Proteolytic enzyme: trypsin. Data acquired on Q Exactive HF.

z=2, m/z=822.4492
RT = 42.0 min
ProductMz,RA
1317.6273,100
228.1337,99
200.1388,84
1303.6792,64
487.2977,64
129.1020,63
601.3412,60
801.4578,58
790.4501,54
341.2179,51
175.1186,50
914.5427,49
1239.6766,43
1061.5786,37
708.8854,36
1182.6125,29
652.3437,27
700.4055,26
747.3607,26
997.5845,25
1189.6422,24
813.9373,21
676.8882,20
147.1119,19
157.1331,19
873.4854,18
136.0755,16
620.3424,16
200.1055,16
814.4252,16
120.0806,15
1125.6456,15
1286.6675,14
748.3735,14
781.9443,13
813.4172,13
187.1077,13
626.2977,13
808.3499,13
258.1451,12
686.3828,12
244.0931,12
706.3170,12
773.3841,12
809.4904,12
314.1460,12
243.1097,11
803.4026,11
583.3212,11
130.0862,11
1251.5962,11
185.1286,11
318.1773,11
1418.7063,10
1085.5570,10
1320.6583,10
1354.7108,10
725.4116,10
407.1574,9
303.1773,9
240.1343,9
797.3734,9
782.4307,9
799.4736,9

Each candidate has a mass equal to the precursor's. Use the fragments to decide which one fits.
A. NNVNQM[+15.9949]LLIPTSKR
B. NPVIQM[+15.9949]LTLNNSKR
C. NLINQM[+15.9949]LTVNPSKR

Selected: C, NLINQM[+15.9949]LTVNPSKR. For the b and y ions, the match counts are 1 for A, 1 for B and 14 for C.

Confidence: 0.99
Fragment ions: 228.1337 is b2, 200.1388 is a2, 1303.6792 is y11, 487.2977 is y4, 601.3412 is y5, 801.4578 is y7, 790.4501 is prec-CH4SO++, 341.2179 is b3, 175.1186 is y1, 914.5427 is y8, 1239.6766 is y11-CH4SO, 1061.5786 is y9, 708.8854 is y12++, 652.3437 is y11++, 700.4055 is y6, 997.5845 is y9-CH4SO, 1189.6422 is y10, 813.9373 is prec-NH3++, 676.8882 is y12-CH4SO++, 620.3424 is y11-CH4SO++, 243.1097 is internal NQ, 583.3212 is b5